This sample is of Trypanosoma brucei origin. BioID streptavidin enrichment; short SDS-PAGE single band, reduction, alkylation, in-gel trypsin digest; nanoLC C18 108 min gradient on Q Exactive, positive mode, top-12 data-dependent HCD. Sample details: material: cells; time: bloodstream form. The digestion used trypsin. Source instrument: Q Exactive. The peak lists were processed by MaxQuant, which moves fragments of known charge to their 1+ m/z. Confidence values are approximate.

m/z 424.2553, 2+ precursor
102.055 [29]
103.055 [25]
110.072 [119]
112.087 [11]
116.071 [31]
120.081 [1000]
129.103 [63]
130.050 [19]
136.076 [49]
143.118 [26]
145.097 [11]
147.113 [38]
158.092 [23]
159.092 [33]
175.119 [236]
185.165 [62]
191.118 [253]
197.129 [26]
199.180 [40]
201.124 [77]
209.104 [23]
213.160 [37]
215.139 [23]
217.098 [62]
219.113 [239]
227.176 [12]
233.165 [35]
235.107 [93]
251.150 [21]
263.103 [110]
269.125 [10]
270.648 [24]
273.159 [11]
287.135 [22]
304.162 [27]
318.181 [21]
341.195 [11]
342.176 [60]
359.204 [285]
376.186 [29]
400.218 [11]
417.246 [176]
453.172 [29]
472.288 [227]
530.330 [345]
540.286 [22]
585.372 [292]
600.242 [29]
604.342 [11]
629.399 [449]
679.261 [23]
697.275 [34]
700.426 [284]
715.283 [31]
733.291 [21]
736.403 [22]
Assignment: FAVLLER 99%
Calculated monoisotopic mass: 846.4963 Da
Share of listed intensity explained: 56%
Bonds covered: 5 of 6
From protein: Proteasome regulatory non-ATP-ase subunit (Tb11.01.6030, Q381Z4)
Assignments:
imm. E: 102.055
imm. R-NH3: 112.087
imm. F: 120.081
y1-NH3: 158.092
y1: 175.119
internal VL-CO: 185.165
a2: 191.118
internal LL-CO: 199.180
internal VL: 213.160
b2: 219.113
internal LL: 227.176
y2-NH3: 287.135
y2: 304.162
b3: 318.181
y3-NH3: 400.218
y3: 417.246
y4: 530.330
y5: 629.399